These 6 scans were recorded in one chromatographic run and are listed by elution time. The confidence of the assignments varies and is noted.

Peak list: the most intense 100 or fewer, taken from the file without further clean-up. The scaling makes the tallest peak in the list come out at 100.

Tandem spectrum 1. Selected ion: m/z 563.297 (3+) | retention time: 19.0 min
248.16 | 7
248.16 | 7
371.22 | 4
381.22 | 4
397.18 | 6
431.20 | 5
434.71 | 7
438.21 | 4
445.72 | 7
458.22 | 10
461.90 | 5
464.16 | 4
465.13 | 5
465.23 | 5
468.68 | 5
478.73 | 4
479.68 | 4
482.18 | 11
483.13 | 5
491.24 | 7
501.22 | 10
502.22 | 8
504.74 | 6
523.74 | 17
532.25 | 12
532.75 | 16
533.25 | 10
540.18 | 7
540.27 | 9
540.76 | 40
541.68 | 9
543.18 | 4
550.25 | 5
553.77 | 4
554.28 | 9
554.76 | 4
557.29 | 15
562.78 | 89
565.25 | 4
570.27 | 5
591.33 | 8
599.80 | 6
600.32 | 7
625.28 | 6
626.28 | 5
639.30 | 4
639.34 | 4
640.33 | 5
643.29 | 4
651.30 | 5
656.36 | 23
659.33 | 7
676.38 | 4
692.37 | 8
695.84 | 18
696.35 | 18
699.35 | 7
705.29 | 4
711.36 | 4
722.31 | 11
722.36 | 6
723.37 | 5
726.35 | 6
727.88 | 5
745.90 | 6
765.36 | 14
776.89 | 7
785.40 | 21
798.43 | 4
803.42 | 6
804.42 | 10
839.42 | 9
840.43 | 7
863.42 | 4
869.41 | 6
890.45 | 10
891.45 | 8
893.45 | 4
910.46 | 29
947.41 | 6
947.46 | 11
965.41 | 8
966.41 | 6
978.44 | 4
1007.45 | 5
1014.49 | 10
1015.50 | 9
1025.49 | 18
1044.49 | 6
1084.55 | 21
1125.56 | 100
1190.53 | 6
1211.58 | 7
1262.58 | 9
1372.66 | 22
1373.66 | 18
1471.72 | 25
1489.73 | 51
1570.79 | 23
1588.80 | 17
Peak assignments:
* 248.16 = y2+
* 371.22 = b7++
* 445.72 = y8++
* 465.23 = y9-H2O++
* 540.27 = b11-H2O++
* 540.76 = b11-NH3++
* 557.29 = prec-H2O+++
* 591.33 = y5+
* 599.80 = b12++
* 656.36 = y6-H2O+
* 695.84 = y13++
* 696.35 = y13++ M+1
* 785.40 = y7-H2O+
* 798.43 = b8+
* 803.42 = y7+
* 890.45 = y8+
* 891.45 = y8+ M+1
* 947.46 = y9+
* 1014.49 = b10+
* 1015.50 = b10+ M+1
* 1044.49 = y10-H2O+
* 1262.58 = y12+
* 1372.66 = y13-H2O+
* 1373.66 = y13-H2O+ M+1
* 1471.72 = y14-H2O+
* 1489.73 = y14+
* 1570.79 = y15-H2O+
* 1588.80 = y15+
First choice: VVVKAEDGSET(-h2o)TLETK
Probability: 85%
Modifications: dehydration on T11

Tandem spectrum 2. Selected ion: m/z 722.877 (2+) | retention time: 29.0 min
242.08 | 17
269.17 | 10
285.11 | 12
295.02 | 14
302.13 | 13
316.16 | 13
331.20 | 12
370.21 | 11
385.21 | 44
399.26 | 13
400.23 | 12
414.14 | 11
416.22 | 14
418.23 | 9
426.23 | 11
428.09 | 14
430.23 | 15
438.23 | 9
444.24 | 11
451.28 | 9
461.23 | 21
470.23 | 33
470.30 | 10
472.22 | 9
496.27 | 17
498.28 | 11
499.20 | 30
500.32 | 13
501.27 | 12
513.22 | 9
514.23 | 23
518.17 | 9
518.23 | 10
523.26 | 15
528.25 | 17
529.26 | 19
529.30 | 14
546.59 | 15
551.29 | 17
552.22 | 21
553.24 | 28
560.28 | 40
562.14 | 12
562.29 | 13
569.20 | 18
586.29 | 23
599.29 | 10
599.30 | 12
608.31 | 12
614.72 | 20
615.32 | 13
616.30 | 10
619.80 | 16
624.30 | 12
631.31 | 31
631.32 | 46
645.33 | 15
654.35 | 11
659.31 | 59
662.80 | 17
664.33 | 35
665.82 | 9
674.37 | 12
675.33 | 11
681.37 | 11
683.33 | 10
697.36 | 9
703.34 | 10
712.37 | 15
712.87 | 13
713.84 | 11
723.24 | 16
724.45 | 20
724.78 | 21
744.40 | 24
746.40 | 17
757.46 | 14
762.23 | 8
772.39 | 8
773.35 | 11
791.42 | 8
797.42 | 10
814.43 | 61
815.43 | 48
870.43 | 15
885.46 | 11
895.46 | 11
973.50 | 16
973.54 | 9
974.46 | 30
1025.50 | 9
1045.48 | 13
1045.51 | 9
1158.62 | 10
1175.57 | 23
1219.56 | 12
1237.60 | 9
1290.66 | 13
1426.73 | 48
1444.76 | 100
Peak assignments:
* 385.21 = b4+
* 501.27 = a6+
* 529.26 = b6+
* 560.28 = y5+
* 631.31 = y6+
* 664.33 = y14-H2O++
* 683.33 = b8-H2O+
* 744.40 = y7+
* 814.43 = b9+
* 815.43 = b9+ M+1
* 885.46 = b10+
* 973.50 = y10+
* 1175.57 = y12+
First choice: VGIDSGTALAVNN(deam)GR
Probability: 80%
Not ruled out: VGIDSGTALAVN(deam)NGR - 15%
These differ only in where the modification sits.

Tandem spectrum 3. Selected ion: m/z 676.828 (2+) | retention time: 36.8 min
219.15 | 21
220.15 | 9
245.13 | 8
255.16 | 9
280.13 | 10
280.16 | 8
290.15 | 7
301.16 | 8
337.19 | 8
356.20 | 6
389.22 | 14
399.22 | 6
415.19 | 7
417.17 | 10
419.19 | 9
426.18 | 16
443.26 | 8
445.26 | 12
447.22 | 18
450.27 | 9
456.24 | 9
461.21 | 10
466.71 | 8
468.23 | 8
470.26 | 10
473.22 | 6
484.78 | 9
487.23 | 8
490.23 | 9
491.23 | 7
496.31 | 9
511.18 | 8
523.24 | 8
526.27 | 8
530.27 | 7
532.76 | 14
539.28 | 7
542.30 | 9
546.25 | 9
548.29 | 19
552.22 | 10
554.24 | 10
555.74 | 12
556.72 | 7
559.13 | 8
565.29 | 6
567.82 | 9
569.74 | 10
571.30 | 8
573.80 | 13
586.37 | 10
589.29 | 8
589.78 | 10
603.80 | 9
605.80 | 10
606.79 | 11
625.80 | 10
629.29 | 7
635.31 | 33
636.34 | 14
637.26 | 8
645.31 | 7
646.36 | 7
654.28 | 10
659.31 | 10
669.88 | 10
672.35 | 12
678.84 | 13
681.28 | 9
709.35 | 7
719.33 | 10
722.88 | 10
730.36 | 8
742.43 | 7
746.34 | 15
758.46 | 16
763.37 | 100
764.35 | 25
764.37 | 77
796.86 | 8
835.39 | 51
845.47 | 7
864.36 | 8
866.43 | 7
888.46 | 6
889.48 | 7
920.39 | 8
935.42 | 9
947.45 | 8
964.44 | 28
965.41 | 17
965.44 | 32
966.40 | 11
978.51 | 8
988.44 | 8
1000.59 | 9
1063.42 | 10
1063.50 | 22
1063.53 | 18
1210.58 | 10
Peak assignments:
* 290.15 = b3+
* 389.22 = b4+
* 447.22 = internal-AFVE
* 461.21 = internal-SELM
* 523.24 = y9-H2O++
* 530.27 = y4-H2O+
* 548.29 = y4+
* 589.29 = b6+
* 605.80 = y10++
* 635.31 = y5+
* 746.34 = y6-H2O+
* 764.35 = y6+
* 835.39 = y7+
* 964.44 = y8+
* 965.44 = y8+ M+1
* 1063.50 = y9+
* 1210.58 = y10+
First choice: AAFVEAQ(deam)SELMR
Probability: 98%
Modifications: deamidation on Q7

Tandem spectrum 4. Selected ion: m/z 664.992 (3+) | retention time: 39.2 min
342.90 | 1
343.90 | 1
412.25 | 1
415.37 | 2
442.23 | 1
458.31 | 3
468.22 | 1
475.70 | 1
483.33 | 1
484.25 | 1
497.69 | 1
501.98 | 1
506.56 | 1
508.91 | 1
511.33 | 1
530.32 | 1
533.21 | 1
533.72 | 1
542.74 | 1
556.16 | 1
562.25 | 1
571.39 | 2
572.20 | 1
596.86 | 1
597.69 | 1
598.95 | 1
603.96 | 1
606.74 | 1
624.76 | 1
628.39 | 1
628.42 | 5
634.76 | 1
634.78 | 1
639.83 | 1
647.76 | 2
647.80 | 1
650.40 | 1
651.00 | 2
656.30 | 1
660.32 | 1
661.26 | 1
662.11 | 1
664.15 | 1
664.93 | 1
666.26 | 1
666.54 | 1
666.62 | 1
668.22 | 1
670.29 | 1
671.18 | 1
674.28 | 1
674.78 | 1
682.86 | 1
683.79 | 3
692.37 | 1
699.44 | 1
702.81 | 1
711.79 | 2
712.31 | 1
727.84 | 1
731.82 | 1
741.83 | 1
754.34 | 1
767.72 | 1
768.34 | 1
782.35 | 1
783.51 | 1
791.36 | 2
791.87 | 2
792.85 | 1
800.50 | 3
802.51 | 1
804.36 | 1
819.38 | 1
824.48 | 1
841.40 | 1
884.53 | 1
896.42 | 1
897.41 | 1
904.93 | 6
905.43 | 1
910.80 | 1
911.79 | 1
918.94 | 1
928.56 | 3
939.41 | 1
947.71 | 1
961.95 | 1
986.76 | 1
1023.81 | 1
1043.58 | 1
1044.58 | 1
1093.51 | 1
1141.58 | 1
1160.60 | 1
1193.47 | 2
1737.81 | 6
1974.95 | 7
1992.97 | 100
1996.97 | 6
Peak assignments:
* 458.31 = y4+
* 483.33 = a6+
* 511.33 = b6+
* 571.39 = y5+
* 628.42 = y6+
* 741.83 = y14++
* 782.35 = y15-H2O++
* 791.36 = y15++
* 791.87 = y15++ M+1
* 800.50 = y8+
* 896.42 = y18-NH3++
* 904.93 = y18++
* 905.43 = y18++ M+1
* 928.56 = y9+
* 1043.58 = y10+
* 1044.58 = y10+ M+1
* 1193.47 = b12+
* 1737.81 = y17+
* 1992.97 = prec+
First choice: ALAGVVGDNDDQTAGIAIVR and a calcium ion in place of two protons (+37.947 Da), position not fixed by the fragments
Probability: 40%

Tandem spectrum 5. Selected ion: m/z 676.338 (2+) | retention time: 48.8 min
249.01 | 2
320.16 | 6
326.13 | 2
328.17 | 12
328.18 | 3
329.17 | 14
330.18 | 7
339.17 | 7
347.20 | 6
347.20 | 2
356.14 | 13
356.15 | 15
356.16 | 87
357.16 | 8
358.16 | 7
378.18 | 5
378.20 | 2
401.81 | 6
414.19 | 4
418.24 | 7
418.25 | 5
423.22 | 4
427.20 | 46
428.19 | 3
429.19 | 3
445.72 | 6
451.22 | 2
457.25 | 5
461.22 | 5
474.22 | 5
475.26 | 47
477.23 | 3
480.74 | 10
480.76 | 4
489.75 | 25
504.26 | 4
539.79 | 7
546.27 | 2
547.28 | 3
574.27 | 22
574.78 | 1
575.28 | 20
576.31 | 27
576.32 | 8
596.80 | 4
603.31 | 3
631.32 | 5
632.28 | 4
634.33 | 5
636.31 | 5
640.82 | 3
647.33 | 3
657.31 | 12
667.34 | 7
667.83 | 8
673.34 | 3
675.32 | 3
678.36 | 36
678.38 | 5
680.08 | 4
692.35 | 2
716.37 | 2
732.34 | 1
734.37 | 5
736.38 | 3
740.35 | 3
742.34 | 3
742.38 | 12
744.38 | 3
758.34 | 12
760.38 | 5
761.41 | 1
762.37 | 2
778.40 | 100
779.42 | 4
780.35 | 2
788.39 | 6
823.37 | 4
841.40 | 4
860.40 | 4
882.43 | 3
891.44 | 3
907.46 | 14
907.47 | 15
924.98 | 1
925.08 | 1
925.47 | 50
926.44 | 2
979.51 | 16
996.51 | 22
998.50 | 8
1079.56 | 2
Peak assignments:
* 320.16 = internal-AFT
* 328.17 = a3+
* 347.20 = y3+
* 356.16 = b3+
* 418.24 = y4+
* 427.20 = b4+
* 457.25 = y5-H2O+
* 475.26 = y5+
* 489.75 = y10-H2O++
* 539.79 = y11-NH3++
* 546.27 = a5+
* 574.27 = b5+
* 576.31 = y6+
* 657.31 = b6-H2O+
* 667.34 = prec-H2O++
* 667.83 = prec-NH3++
* 758.34 = b7-H2O+
* 760.38 = y8-H2O+
* 778.40 = y8+
* 907.46 = y9-H2O+
* 925.47 = y9+
* 996.51 = y10+
First choice: C(pyrocam)LVAFTTTGATAR
Probability: 70%

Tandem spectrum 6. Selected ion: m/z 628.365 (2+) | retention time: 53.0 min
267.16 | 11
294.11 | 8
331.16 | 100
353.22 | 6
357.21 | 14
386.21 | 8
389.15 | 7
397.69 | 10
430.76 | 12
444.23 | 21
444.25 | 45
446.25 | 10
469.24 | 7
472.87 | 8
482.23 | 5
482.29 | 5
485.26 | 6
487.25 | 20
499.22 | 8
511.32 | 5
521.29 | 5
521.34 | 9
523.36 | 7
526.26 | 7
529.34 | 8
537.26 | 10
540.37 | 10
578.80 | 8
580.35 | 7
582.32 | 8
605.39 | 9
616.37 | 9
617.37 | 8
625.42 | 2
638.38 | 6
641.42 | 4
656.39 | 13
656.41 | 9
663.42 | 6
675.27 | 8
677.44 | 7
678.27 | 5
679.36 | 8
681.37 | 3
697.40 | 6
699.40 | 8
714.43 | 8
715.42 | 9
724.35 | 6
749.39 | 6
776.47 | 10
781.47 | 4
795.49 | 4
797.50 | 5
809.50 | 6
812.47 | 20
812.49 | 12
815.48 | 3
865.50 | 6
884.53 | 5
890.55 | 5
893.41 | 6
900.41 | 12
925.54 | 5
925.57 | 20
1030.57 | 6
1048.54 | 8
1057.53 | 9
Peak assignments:
* 331.16 = y4+
* 386.21 = b5+
* 444.25 = y5+
* 469.24 = b6-H2O+
* 487.25 = b6+
* 582.32 = b7-H2O+
* 638.38 = y7-H2O+
* 656.39 = y7+
* 812.49 = b9+
* 925.57 = b10+
First choice: AGGVTTLLVLPGSA
Probability: 85%
Modifications: none

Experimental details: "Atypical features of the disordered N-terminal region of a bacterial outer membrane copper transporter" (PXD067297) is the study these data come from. The sample analysed here came from Caulobacter vibrioides NA1000. Recorded for this sample: strain: NA1000; medium: PYE. Cleavage enzyme: trypsin. The experiment used timsTOF Pro as its mass spectrometer.